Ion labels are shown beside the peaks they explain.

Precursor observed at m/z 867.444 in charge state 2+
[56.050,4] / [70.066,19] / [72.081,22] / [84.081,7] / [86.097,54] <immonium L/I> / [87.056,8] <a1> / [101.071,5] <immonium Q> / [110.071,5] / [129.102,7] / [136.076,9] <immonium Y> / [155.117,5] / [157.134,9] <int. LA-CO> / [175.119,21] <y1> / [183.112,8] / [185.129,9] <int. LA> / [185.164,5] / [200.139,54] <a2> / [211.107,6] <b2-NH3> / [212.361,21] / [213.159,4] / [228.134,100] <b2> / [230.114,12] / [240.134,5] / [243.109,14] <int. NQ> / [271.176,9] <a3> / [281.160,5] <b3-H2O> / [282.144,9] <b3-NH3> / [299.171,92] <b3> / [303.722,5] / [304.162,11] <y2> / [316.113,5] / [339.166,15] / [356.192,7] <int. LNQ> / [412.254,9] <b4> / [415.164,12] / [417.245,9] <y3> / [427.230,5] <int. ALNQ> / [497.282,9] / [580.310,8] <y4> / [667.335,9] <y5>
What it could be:
#1 NLALNQIDNASYIER | 99%
PTMs: none
Calculated monoisotopic mass: 1732.8744 Da
Intensity explained: 73%
Cleavages seen: 8 of 14
Taxon: Fructobacillus tropaeoli

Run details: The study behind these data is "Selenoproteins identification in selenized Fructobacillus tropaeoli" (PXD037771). The material is from Fructobacillus tropaeoli. Sample conditions: strain: CRL 2034; material: cell-free extract; medium: MRSf; time: 24 h growth; extract: size-exclusion chromatography selenium peak fraction, trypsin digest. The peptides result from digestion with trypsin. Peptides were fragmented with HCD and the spectra were recorded on Q Exactive HF.